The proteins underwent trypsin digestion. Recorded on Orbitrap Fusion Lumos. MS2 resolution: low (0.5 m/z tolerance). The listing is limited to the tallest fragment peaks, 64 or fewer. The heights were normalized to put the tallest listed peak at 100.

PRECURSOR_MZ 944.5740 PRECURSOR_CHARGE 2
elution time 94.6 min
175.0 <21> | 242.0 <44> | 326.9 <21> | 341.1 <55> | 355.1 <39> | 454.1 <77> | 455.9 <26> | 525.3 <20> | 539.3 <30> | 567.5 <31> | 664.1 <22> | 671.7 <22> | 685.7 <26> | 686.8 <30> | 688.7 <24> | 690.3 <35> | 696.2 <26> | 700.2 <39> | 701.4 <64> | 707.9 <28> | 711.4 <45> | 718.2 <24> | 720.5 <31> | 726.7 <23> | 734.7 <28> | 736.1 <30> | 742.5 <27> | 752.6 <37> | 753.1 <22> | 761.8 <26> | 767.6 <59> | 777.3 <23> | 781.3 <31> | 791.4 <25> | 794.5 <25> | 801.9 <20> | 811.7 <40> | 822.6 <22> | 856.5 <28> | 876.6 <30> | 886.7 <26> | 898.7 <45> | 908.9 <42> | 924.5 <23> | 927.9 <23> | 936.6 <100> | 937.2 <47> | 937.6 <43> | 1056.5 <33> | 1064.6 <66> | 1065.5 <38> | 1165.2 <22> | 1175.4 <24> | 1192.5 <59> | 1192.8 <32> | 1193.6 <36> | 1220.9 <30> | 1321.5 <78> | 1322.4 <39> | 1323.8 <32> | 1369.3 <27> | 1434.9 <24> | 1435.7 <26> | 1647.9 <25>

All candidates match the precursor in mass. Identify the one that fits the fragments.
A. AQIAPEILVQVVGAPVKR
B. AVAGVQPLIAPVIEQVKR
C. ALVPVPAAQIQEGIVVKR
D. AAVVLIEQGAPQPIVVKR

D.

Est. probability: 0.99
Interpreted peaks:
y(1): 175.0
y(6): 711.4
y(8): 936.6
y(10): 1064.6
y(11): 1192.5
y(12): 1321.5
y(13): 1434.9
y(13)++: 718.2
y(17)++: 908.9
b(3): 242.0
b(4): 341.1
b(5): 454.1
b(7): 696.2
y(11)-NH3: 1175.4
a(10): 924.5
y(10) iso1: 1065.5
y(12) iso1: 1322.4